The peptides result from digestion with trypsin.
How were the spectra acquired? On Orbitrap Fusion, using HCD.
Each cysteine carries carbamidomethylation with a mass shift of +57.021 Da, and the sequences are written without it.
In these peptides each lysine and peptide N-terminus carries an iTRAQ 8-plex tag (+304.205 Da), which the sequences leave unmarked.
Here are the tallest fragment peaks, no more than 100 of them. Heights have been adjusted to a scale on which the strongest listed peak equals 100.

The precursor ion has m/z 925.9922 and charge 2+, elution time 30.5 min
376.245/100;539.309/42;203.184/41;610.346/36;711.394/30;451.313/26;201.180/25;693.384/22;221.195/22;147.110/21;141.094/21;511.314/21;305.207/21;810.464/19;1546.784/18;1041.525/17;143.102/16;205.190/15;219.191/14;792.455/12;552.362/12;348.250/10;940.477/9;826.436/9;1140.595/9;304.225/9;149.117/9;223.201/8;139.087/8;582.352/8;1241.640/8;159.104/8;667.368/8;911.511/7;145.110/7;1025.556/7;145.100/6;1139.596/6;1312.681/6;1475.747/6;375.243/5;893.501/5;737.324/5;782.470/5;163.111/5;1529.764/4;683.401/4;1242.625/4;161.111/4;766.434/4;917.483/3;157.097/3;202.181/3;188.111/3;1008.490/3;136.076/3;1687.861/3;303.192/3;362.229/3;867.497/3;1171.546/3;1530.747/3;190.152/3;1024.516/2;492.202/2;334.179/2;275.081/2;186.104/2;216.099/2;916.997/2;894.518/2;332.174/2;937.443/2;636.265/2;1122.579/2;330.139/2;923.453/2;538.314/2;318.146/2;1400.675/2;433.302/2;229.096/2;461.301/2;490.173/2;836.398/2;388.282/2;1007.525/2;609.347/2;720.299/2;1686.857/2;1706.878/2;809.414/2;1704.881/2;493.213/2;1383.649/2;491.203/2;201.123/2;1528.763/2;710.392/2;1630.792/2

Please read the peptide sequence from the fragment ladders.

The precursor appears at m/z 925.9922 with charge 2+; its neutral mass is 1849.970 Da.

Start at 19.018 (water plus a proton) and follow the y series from the C-terminus:
y1 451.313: +432.295 = K(+304.21)
y2 552.362: +101.049 = T
y4 826.436: +274.074 = possibly C(+57.02) + N
y5 940.477: +114.041 = N
y6 1041.525: +101.048 = T
y7 1140.595: +99.070 = V
y8 1241.640: +101.045 = T
y9 1312.681: +71.041 = A
y10 1475.747: +163.066 = Y
From the last y ion to the whole peptide (MH+): 375.23 = A with the terminal +304.21

Stepping through the b ions from the N-terminus, beginning from a proton (1.007):
b1 376.245: +375.238 = A with the terminal +304.21
b2 539.309: +163.064 = Y
b3 610.346: +71.037 = A
b4 711.394: +101.048 = T
b5 810.464: +99.070 = V
b6 911.511: +101.047 = T
b7 1025.556: +114.045 = N
b8 1139.596: +114.040 = N
b10 1400.675: +261.079 = possibly C(+57.02) + T, or M(+15.99) + N
Beyond the last b ion, up to the whole peptide (MH+, less water): 432.29 = K(+304.21)

Between the cleavages of b 1139.596 and y 552.362, by the precursor mass: 160.03 = C(+57.02)

The matched peptide is AYATVTNNCTK, calculated mass 1849.982 Da.

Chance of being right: 0.99
Peaks accounted for: imm. Y 136.08 | internal TV 201.12 | internal TN 216.10 | internal NC 275.08 | internal TNN 330.14 | a1 348.25 | b1 376.25 | y1 451.31 | internal TNNC 490.17 | a2 511.31 | b2 539.31 | y2 552.36 | a3 582.35 | b3 610.35 | a4 683.40 | b4-H2O 693.38 | b4 711.39 | a5 782.47 | b5-H2O 792.46 | y4-NH3 809.41 | b5 810.46 | y4 826.44 | b6-H2O 893.50 | b6 911.51 | parent-H2O 2+ 917.00 | parent-NH3 2+ 917.48 | y5-NH3 923.45 | y5 940.48 | b7 1025.56 | y6 1041.53 | b8-NH3 1122.58 | b8 1139.60 | y7 1140.60 | y8 1241.64 | y9 1312.68 | b10-NH3 1383.65 | b10 1400.68 | y10 1475.75